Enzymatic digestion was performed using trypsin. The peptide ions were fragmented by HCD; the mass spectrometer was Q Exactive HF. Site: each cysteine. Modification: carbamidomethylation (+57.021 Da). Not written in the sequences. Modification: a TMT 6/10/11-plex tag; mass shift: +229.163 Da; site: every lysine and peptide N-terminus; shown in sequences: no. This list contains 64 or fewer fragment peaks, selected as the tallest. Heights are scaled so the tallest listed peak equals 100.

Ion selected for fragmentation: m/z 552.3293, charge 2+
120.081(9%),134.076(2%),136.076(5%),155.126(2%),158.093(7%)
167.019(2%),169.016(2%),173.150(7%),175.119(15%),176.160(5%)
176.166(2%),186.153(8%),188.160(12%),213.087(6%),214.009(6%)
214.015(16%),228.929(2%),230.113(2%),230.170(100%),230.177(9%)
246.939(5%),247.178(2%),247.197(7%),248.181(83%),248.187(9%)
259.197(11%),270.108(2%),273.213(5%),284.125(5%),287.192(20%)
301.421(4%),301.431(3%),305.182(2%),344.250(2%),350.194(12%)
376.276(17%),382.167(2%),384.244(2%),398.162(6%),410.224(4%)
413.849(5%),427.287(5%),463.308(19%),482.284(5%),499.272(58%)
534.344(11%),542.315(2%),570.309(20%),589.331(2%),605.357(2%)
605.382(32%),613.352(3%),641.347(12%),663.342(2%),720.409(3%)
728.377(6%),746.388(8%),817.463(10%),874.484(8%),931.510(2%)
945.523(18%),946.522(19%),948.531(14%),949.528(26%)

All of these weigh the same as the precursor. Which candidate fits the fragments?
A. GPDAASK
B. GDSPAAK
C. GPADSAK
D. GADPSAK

GPDAASK (A).

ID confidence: near certain, 99%
Fragment ions: 230.170 [tag ion]; 499.272 [b3]; 605.382 [y4]; 287.192 [b1]; 570.309 [b4]; 463.308 [y2]; 376.276 [y1]; 641.347 [b5]; 259.197 [a1]; 534.344 [y3]; 817.463 [y6]; 728.377 [b6]; 284.125 [internal PDA]; 613.352 [a5]; 720.409 [y5]; 384.244 [b2]; 542.315 [a4]; 230.113 [internal AAS]